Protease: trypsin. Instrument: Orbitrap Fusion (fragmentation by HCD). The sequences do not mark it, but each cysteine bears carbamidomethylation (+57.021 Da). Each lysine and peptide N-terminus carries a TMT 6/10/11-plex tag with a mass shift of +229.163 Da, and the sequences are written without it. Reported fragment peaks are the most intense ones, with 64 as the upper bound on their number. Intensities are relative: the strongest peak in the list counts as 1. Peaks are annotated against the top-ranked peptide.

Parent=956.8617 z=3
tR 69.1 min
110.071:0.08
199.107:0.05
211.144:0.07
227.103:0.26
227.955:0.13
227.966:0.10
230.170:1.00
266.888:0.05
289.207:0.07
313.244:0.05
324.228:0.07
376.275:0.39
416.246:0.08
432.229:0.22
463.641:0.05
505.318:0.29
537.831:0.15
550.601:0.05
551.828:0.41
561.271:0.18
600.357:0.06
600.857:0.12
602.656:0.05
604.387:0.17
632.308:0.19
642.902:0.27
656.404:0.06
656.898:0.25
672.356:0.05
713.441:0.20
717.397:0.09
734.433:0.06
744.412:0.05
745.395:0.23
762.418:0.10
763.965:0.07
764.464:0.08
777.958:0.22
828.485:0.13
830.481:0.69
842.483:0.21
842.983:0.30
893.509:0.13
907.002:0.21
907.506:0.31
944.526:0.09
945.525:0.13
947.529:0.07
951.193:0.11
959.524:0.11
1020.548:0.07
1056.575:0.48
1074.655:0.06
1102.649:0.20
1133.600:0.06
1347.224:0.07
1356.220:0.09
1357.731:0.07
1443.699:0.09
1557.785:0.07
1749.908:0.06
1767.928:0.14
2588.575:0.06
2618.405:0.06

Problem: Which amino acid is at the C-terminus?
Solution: The residue is lysine (K).

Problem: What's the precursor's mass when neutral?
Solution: 2867.563 Da, obtained as 3 × (m/z − 1.00728).

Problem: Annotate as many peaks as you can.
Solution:
m/z 376.28: y_1 +K
m/z 505.32: y_2 +E
m/z 604.39: y_3 +V
m/z 830.48: y_5 +PE
m/z 959.52: y_6 +E
m/z 1056.58: y_7 +P
m/z 1443.70: y_10 +EEE
m/z 432.23: b_2 +SD
m/z 561.27: b_3 +E
m/z 632.31: b_4 +A
m/z 745.40: b_5 +L
m/z 1102.65: b_6 +K
m/z 551.83: b_6++
m/z 600.36: b_7++ +P
m/z 656.90: b_8++ +I
m/z 713.44: b_9++ +L
m/z 777.96: b_10++ +E
m/z 842.48: b_11++ +E
m/z 907.00: b_12++ +E
m/z 1749.91: y_13-NH3
m/z 289.21: a_1
m/z 717.40: a_5
m/z 1074.66: a_6
m/z 951.19: precursor-NH3+++
m/z 199.11: internal EP-CO
m/z 211.14: internal PI
m/z 227.10: internal EP
m/z 324.23: internal PIL
m/z 230.17: tag ion
m/z 842.98: b_11++ 13C
m/z 907.51: b_12++ 13C

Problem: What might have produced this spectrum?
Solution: SDEALKPILEEEPEPEVEK
Estimated confidence: 99%

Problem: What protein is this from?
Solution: Titin (clone 1.14, B7Z0I8), residues 2516 to 2534; it is shared, with other genes numbering 1.

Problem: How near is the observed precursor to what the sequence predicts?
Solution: +0.3 ppm, based on a calculated m/z of 956.8614.

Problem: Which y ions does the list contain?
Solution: y1, y2, y3, y5, y6, y7 and y10.

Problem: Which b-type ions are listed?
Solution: b2, b3, b4, b5, b6, b7, b8, b9, b10, b11 and b12.